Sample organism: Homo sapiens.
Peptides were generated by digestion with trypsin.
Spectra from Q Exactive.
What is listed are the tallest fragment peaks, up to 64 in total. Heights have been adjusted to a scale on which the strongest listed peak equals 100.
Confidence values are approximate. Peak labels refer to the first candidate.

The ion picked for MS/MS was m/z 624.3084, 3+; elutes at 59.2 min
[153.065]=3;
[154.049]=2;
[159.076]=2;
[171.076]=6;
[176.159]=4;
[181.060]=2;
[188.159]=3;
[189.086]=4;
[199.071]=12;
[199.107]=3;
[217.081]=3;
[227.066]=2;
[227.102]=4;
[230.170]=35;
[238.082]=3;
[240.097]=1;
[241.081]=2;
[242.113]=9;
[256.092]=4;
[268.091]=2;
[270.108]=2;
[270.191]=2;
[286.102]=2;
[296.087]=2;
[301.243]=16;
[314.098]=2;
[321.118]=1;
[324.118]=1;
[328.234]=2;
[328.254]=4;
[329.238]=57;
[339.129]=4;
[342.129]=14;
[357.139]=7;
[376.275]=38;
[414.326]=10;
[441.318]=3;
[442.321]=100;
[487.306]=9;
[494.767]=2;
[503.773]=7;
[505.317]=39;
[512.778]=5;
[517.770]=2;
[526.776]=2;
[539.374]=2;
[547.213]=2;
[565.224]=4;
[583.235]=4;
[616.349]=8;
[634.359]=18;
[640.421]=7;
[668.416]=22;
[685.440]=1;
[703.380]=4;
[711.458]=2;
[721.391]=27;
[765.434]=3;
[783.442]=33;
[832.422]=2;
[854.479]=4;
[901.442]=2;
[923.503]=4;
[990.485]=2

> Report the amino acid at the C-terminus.
Lysine (K)

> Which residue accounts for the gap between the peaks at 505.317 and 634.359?
The step is 129.042; glutamate (E) has residue mass 129.043 and matches it.

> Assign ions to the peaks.
ion	m/z
y_1	376.275
y_2	505.317
y_3	634.359
y_4	721.391
b_1	329.238
b_2	442.321
b_3	539.374
b_4	668.416
b_5	783.442
b_6	854.479
y_2-H2O	487.306
y_3-H2O	616.349
y_4-H2O	703.380
y_5-H2O	832.422
y_7-H3PO4	990.485
b_5-H2O	765.434
b_7-H3PO4	923.503
a_1	301.243
a_2	414.326
a_4	640.421
internal-ES-CO	189.086
internal-ES-H2O	199.071
internal-PE-CO	199.107
internal-ES	217.081
internal-PE	227.102
internal-PED-H2O	324.118
internal-PED	342.129
tag ion	230.170

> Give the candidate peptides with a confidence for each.
[+229.1629]-VIPEDAS[+79.9663]ESEEK[+229.1629]
Confidence in the match: 99%

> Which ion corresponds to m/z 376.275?
mz=376.275; ion=y_1; description=the last residue (K), charge 1+